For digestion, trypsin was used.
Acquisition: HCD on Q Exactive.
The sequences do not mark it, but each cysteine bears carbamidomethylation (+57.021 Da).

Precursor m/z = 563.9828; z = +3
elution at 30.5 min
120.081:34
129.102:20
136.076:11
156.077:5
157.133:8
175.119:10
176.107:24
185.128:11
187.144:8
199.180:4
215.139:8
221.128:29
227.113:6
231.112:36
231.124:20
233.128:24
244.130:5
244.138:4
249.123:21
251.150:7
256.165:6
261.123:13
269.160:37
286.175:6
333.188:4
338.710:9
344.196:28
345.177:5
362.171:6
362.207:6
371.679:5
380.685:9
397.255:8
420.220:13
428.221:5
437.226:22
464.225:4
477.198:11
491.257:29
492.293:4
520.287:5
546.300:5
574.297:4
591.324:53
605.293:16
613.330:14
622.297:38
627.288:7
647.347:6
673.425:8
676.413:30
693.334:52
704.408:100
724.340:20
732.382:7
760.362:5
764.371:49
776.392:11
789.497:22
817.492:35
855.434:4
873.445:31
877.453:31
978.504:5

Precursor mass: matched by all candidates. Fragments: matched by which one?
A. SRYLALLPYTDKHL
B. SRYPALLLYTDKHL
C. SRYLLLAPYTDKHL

Selected: A, SRYLALLPYTDKHL. b and y ions matched to peaks: 12 for A, 6 for B and 10 for C.

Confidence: high
What each peak is:
m/z 269.16: y2 +HL
m/z 397.26: y3 +K
m/z 613.33: y5 +TD
m/z 776.39: y6 +Y
m/z 873.45: y7 +P
m/z 437.23: y7++
m/z 244.14: b2 +SR
m/z 520.29: b4 +YL
m/z 591.32: b5 +A
m/z 704.41: b6 +L
m/z 817.49: b7 +L
m/z 647.35: b11++
m/z 251.15: y2-H2O
m/z 855.43: y7-H2O
m/z 428.22: y7-H2O++
m/z 227.11: b2-NH3
m/z 574.30: b5-NH3
m/z 344.20: b6-NH3++
m/z 492.29: a4
m/z 676.41: a6
m/z 789.50: a7
m/z 345.18: internal-TDK
m/z 362.17: internal-PYT
m/z 477.20: internal-PYTD
m/z 605.29: internal-PYTDK
m/z 136.08: imm. Y